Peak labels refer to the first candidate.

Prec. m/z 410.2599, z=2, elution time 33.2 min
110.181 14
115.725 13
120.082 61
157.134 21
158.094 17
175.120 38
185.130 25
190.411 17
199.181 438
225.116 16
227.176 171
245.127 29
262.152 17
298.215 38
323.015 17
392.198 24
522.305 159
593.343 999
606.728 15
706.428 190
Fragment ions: 175.120 -> y1 +R, 262.152 -> y2 +S, 522.305 -> y4 +LF, 593.343 -> y5 +A, 706.428 -> y6 +L, 227.176 -> b2 +LL, 298.215 -> b3 +A, 158.094 -> y1-NH3, 245.127 -> y2-NH3, 392.198 -> y3-NH3, 199.181 -> a2, 157.134 -> int. LA-CO, 185.130 -> int. LA, 120.082 -> F immonium
Matches:
  LLALFSR (almost certain, 99%)
Mods: none; Elemental formula: C39H66N10O9; Precursor mass error: +4.7 ppm; Share of listed intensity explained: 96%; Bond coverage: 5 of 6; Neutral mass: 818.505 Da

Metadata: The sample was taken from Desulfofundulus sp. TPOSR. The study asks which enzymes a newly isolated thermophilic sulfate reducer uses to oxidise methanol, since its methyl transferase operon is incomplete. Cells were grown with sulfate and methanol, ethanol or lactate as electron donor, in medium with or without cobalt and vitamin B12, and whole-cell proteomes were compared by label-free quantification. Sample details: strain: TPOSR (DSM 110707); genome: GCF_011393055.1; material: cells; treatment: lactate (20 mM) as electron donor; time: mid-exponential phase. Protease for the digest: trypsin. MS/MS on Orbitrap Exploris 480, fragmentation by HCD.